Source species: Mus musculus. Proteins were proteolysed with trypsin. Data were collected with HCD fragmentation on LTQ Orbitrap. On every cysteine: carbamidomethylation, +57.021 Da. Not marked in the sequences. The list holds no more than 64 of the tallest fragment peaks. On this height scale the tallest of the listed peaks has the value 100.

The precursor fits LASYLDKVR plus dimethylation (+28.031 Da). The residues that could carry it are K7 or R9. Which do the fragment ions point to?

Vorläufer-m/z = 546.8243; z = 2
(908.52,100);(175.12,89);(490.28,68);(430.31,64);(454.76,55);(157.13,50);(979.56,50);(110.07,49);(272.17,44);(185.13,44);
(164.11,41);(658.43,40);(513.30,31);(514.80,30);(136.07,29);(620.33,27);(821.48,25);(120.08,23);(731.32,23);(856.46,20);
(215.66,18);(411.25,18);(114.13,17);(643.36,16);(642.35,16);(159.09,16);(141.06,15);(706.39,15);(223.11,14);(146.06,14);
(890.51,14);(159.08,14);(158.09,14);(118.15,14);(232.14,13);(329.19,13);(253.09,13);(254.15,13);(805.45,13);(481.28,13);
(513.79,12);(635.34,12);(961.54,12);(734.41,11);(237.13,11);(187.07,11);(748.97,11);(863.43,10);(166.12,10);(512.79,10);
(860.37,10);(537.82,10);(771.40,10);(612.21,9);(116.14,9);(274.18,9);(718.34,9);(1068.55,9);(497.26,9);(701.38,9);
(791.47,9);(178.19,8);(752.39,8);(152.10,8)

K7 bears the modification, and the peptide is LASYLDK[Dimethyl]VR. Fits K7, not R9: y1 at 175.12 and y2 at 274.18.

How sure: 90%
Identified fragments: Y immonium (136.07), internal AS-H2O (141.06), a2 (157.13), y1-NH3 (158.09), internal AS (159.08), y1 (175.12), b2 (185.13), b3-H2O (254.15), y2 (274.18), y6++ (411.25), y3 (430.31), y7++ (454.76), y8-H2O++ (481.28), y8++ (490.28), parent-H2O++ (537.82), y5 (658.43), y6 (821.48), y7-H2O (890.51), y7 (908.52), y8-H2O (961.54), y8 (979.56)